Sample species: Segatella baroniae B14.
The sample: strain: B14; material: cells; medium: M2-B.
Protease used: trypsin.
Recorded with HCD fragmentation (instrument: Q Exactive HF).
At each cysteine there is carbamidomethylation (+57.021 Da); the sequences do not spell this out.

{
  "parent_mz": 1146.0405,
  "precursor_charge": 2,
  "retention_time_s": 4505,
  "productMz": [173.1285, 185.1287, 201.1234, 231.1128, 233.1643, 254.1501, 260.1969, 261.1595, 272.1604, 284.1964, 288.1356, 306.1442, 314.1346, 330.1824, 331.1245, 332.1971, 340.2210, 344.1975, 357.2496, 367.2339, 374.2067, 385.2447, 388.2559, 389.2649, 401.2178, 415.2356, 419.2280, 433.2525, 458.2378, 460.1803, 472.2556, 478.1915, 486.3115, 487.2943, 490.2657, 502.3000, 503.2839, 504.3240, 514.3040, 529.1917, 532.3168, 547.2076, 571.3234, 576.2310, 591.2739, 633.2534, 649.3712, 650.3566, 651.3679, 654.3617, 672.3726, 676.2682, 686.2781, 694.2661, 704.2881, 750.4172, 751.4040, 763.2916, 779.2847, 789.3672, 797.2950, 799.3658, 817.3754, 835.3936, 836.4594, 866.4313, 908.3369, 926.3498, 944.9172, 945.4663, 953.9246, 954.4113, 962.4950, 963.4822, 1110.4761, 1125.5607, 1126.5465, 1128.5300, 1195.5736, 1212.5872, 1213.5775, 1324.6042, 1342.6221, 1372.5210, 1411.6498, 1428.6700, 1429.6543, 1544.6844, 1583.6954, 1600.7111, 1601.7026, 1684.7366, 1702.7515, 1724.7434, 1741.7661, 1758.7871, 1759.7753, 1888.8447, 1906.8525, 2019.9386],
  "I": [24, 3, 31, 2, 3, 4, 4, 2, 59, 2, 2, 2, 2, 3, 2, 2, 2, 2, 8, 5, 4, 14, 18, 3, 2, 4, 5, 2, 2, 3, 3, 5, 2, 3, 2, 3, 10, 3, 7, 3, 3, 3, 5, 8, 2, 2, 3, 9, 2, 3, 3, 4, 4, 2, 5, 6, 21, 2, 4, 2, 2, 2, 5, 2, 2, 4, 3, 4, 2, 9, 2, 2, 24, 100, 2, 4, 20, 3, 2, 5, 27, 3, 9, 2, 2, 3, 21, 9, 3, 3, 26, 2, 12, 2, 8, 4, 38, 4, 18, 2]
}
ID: TVALFGTGDSESYPDTFN(deam)GALK 98%
PTMs: deamidation on N18; Chemical formula: C102H151N23O37; Calculated mass: 2290.0641 Da; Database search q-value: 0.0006; Protein match: Flavodoxin (PBR_2474, D8DZB4)
Peaks accounted for:
- 260.20: y2
- 388.26: y4
- 503.28: y5
- 650.36: y6
- 751.40: y7
- 866.43: y8
- 963.48: y9
- 1126.55: y10
- 1213.58: y11
- 1342.62: y12
- 1429.65: y13
- 1544.68: y14
- 1601.70: y15
- 1702.75: y16
- 1759.78: y17
- 1906.85: y18
- 953.92: y18++
- 2019.94: y19
- 201.12: b2
- 272.16: b3
- 385.24: b4
- 532.32: b5
- 945.47: y9-H2O
- 1195.57: y11-H2O
- 1324.60: y12-H2O
- 1411.65: y13-H2O
- 1583.70: y15-H2O
- 1684.74: y16-H2O
- 1741.77: y17-H2O
- 1888.84: y18-H2O
- 944.92: y18-H2O++
- 254.15: b3-H2O
- 367.23: b4-H2O
- 514.30: b5-H2O
- 571.32: b6-H2O
- 672.37: b7-H2O
- 173.13: a2
- 357.25: a4
- 504.32: a5
- 185.13: internal-AL
- 233.16: internal-LF-CO
- 261.16: internal-LF
- 284.20: internal-VAL
- 288.14: internal-FGT-H2O
- 306.14: internal-FGT
- 314.13: internal-PDT
- 331.12: internal-GTGD
- 332.20: internal-ALF
- 419.23: internal-LFGT
- 576.23: internal-PDTFN(deam)
- 633.25: internal-PDTFN(deam)G